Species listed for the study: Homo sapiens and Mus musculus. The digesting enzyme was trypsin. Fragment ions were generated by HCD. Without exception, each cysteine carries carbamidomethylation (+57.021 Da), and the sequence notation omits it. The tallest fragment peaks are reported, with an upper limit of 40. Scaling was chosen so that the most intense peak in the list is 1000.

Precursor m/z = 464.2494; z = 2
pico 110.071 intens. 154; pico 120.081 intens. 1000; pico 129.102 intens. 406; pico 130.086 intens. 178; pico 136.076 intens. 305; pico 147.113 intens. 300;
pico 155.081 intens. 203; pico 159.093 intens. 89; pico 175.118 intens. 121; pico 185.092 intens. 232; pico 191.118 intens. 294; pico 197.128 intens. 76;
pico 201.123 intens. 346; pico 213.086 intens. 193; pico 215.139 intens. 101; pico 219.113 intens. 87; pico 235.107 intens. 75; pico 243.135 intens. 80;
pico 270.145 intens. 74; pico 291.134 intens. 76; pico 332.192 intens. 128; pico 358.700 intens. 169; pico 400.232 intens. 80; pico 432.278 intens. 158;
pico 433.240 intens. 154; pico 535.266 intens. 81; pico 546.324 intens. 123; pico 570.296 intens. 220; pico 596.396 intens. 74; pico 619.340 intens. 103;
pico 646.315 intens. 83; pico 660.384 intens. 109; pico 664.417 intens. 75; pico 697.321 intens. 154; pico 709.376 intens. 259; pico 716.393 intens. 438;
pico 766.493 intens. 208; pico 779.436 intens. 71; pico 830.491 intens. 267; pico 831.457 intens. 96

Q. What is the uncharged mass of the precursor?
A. A neutral mass of 926.484 Da follows from (m/z − 1.00728) × 2.

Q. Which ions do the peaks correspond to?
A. immonium F 120.081, y1-H2O 129.102, y1-NH3 130.086, immonium Y 136.076, y1 147.113, a2 191.118, int. IT-H2O 197.128, y2-NH3 201.123, int. IT 215.139, b2 219.113, y4 332.192, y5 433.240, y6 546.324

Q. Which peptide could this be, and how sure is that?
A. AFYITGGAK (99%)

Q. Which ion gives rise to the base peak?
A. The m/z 120.081 peak is immonium F, meaning the immonium ion of phenylalanine.

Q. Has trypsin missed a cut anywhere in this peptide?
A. Missed cleavages: none.

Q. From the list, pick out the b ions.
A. b2.